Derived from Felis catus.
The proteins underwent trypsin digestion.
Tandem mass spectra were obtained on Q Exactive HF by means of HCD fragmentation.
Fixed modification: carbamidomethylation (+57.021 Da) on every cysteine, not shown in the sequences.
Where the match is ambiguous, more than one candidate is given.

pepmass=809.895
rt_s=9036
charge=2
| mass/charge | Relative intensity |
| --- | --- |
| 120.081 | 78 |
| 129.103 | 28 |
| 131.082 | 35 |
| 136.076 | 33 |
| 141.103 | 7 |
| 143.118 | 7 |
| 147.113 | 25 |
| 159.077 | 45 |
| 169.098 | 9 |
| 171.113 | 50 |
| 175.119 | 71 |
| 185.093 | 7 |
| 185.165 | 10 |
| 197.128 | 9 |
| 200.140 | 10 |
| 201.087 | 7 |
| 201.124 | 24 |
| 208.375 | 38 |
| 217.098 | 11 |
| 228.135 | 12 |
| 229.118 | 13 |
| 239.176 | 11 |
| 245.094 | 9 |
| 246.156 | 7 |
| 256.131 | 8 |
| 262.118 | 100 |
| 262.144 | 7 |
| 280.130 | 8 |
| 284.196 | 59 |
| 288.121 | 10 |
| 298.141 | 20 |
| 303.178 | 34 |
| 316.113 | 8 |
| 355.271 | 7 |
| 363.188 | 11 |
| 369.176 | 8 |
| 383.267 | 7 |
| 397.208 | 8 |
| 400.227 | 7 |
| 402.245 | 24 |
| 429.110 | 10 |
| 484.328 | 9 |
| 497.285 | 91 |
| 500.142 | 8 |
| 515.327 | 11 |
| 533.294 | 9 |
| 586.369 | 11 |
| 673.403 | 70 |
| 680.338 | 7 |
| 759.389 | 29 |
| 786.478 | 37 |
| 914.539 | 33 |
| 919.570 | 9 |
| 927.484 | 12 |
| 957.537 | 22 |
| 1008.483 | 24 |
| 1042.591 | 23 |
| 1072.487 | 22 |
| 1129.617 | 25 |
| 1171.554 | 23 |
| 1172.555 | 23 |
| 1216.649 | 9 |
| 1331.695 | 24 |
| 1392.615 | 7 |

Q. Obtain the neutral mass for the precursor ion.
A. Taking the proton mass 1.00728 off the m/z and then multiplying by 2 gives 1617.775 Da.

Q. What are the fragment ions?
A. 175.119 is y1 +R | 303.178 is y2 +Q | 402.245 is y3 +V | 515.327 is y4 +L | 586.369 is y5 +A | 673.403 is y6 +S | 786.478 is y7 +I | 914.539 is y8 +Q | 1042.591 is y9 +Q | 1129.617 is y10 +S | 1216.649 is y11 +S | 1331.695 is y12 +D | 159.077 is b2 +SA | 288.121 is b3 +E | 131.082 is a2 | 284.196 is internal-ALV | 316.113 is internal-AED

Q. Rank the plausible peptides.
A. SAEDSSQQISALVQR, 90%

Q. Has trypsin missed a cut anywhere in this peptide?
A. None present.